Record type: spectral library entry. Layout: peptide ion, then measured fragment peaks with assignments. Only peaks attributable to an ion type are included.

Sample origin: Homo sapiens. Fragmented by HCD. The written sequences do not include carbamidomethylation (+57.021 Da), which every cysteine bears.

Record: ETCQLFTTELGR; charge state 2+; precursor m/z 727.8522
101.0714 -> 9.0 (immonium Q)
102.0554 -> 11.2 (a1)
120.0808 -> 19.3 (immonium F)
133.0429 -> 26.6 (immonium C(cam))
175.1190 -> 18.5 (y1)
232.1396 -> 12.6 (y2)
289.0962 -> 30.2 (CQ internal)
300.1555 -> 12.3 (ELG internal)
345.2239 -> 13.7 (y3)
373.1173 -> 19.0 (b3-H2O)
390.1441 -> 14.3 (TCQ internal)
474.2684 -> 9.5 (y4)
501.1755 -> 19.2 (b4-H2O)
575.3149 -> 20.0 (y5)
614.2603 -> 12.7 (b5-H2O)
676.3612 -> 58.1 (y6)
805.4258 -> 10.5 (y7-H2O)
823.4302 -> 100.0 (y7)
936.5141 -> 53.7 (y8)
1047.5472 -> 9.4 (y9-NH3)
1064.5736 -> 22.9 (y9)
1224.6062 -> 13.4 (y10)
Reliability: 99%

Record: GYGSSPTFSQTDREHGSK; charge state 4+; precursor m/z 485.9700
117.0662 -> 1.1 (GS-CO internal)
120.0812 -> 8.1 (immonium F)
129.1025 -> 3.4 (y1-H2O)
136.0759 -> 59.5 (immonium Y)
145.0609 -> 2.7 (GS internal)
147.1129 -> 1.8 (y1)
157.0974 -> 2.2 (SP-CO internal)
171.1129 -> 2.5 (PT-CO internal)
185.0924 -> 4.8 (SP internal)
193.0975 -> 100.0 (a2)
199.1078 -> 2.1 (PT internal)
221.0923 -> 14.4 (b2)
278.1129 -> 1.8 (b3)
291.1668 -> 4.1 (y3)
428.2261 -> 2.7 (y4)
434.1675 -> 2.3 (b5-H2O)
497.2385 -> 1.8 (y13³⁺)
572.7701 -> 4.4 (y10²⁺)
632.2675 -> 1.8 (b7-H2O)
646.3068 -> 4.0 (y11²⁺)
687.8265 -> 2.0 (y12-H2O²⁺)
696.8251 -> 1.9 (y12²⁺)
697.3293 -> 2.1 (y12²⁺ iso1)
713.3678 -> 1.8 (y6)
736.3441 -> 2.4 (y13-H2O²⁺)
745.3546 -> 6.2 (y13²⁺)
788.8730 -> 1.9 (y14²⁺)
Reliability: 90%

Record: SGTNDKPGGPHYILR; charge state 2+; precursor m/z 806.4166
175.1190 -> 8.6 (y1)
246.1081 -> 3.8 (b3)
288.2036 -> 1.6 (y2)
342.1419 -> 3.5 (b4-H2O)
358.1717 -> 3.1 (NDK internal)
360.1521 -> 2.7 (b4)
401.2861 -> 4.4 (y3)
457.1653 -> 5.2 (b5-H2O)
458.1536 -> 3.7 (b5-NH3)
475.1785 -> 12.2 (b5)
505.2824 -> 4.0 (y9²⁺)
560.8224 -> 3.1 (y10-NH3²⁺)
564.3544 -> 1.7 (y4)
569.3286 -> 11.7 (y10²⁺)
586.2493 -> 4.5 (b6-NH3)
603.2698 -> 3.6 (b6)
626.8384 -> 1.6 (y11²⁺)
734.3873 -> 3.0 (y13²⁺)
797.4100 -> 10.0 (precursor-H2O²⁺)
797.9077 -> 11.4 (precursor-NH3²⁺)
855.4779 -> 3.1 (y7)
912.4995 -> 7.8 (y8)
992.5259 -> 2.9 (y9-NH3)
1009.5581 -> 100.0 (y9)
1137.6636 -> 6.3 (y10)
1211.5374 -> 3.2 (b12)
Reliability: 99%